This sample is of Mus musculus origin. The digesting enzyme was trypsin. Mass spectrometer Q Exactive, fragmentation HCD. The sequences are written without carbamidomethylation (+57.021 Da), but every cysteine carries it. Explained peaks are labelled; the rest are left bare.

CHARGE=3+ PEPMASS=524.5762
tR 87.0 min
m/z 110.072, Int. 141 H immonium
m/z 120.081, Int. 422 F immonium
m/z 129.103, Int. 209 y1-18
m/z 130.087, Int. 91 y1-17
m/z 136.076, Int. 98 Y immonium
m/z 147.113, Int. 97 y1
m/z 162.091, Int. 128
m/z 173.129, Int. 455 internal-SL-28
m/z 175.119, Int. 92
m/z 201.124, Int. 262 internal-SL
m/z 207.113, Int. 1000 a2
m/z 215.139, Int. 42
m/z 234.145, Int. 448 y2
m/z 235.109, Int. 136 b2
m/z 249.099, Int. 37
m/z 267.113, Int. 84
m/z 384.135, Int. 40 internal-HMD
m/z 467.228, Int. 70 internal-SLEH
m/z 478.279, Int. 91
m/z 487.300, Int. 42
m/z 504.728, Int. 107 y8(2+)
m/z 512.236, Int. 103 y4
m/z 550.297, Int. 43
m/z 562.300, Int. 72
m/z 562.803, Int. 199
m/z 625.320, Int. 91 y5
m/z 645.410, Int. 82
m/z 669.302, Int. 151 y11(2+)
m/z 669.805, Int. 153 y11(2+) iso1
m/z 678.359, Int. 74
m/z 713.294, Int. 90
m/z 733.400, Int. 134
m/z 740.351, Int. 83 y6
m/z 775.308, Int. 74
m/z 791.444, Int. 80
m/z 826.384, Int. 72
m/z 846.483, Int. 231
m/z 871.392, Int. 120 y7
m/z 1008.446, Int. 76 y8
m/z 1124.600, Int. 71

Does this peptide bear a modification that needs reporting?
None to report.

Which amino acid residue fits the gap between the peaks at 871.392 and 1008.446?
Measured gap 137.054 versus residue mass 137.059: a match to histidine (H).

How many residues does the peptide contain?
Its length is 13 residues.

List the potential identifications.
SFSLEHMDIYDSK, high

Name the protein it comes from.
Ectonucleotide pyrophosphatase/phosphodiesterase family member 5 (Enpp5, Q9EQG7), residues 103 to 115.

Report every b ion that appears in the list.
b2.